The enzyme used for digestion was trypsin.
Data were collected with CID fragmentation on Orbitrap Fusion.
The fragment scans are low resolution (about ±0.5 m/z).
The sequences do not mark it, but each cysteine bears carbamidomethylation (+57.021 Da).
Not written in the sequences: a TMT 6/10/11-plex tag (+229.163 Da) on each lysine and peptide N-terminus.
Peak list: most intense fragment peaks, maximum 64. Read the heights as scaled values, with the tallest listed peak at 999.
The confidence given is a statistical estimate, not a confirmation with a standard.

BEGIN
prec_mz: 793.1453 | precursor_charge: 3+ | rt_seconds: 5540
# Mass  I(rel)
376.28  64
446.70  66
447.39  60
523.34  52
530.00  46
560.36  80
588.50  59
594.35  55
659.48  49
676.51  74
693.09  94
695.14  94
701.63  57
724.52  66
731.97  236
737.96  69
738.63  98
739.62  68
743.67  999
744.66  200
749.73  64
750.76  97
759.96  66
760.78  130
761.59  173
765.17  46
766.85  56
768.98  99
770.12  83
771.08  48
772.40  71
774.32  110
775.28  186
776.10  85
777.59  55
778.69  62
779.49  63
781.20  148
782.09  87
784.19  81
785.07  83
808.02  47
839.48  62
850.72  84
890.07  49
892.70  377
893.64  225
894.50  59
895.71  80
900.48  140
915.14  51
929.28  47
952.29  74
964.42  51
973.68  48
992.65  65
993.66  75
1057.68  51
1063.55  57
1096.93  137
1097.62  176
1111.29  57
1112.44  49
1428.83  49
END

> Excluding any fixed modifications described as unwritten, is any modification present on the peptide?
No reportable modification.

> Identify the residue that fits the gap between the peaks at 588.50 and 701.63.
Measured gap 113.13 versus residue mass 113.08: a match to leucine or isoleucine (L/I).

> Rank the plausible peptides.
KHPAPPPSNYEILVK
Probability correct: 0.99

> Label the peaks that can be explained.
mz,ion
376.28,y1
588.50,y3
693.09,b9 2+
695.14,y10 2+
701.63,y4
724.52,b2
743.67,y11 2+
774.32,b10 2+
892.70,b4
893.64,b4 isotope
895.71,b12 2+
952.29,b13 2+
993.66,y6

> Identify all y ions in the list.
y1, y3, y4, y6, y10 and y11.

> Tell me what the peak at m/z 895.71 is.
That peak, m/z 895.71, is b12 2+: the first 12 residues (KHPAPPPSNYEI), charge 2+.